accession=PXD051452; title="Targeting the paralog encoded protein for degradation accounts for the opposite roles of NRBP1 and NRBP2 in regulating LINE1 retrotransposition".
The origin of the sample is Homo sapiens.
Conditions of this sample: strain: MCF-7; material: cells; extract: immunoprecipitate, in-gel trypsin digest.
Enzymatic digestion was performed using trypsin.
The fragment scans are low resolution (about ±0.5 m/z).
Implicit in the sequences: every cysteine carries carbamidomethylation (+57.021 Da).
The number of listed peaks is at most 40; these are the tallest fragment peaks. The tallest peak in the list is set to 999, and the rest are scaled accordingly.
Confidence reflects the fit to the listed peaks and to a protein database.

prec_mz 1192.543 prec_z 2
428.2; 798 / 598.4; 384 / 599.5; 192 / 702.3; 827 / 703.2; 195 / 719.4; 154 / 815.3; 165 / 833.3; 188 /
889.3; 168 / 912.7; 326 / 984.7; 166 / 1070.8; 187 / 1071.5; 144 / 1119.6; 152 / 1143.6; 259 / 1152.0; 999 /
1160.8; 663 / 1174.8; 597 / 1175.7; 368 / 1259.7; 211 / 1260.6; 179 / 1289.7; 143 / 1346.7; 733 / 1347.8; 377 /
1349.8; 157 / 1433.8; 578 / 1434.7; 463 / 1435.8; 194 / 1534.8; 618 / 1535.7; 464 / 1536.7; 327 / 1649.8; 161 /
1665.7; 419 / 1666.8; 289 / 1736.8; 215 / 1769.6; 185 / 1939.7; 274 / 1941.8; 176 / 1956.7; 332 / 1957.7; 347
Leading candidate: QDM[Oxidation]EQAMTSSEM[Oxidation]ANSLGLPALK
Probability: 90%
Mods: oxidation on M3 and oxidation on M12 | Formula: C96H162N26O38S3 | Calculated mass: 2383.0705 Da | Intensity explained: 65% | Backbone bonds with an ion: 9 of 21 | From protein: ADP-ribosylation factor-like protein 1 (ARL1, P40616) | Protein's organism: Homo sapiens | Order taken from the database: Q1-Q5, E11-A13, N14-L16, G17-L18, P19-K22
Peaks accounted for: y4 = 428.2; y6 = 598.4; y6 iso1 = 599.5; b6-NH3 = 702.3; b6-NH3 iso1 = 703.2; b6 = 719.4; b7-NH3 = 833.3; y9 = 912.7; y21-H2O 2+ = 1119.6; y12 = 1259.7; y12 iso1 = 1260.6; y13 = 1346.7; y13 iso1 = 1347.8; y14 = 1433.8; y14 iso1 = 1434.7; y15 = 1534.8; y15 iso1 = 1535.7; y16 = 1665.7; y16 iso1 = 1666.8; y17 = 1736.8; b16-NH3 = 1769.6; b18-NH3 = 1939.7; b18 = 1956.7; b18 iso1 = 1957.7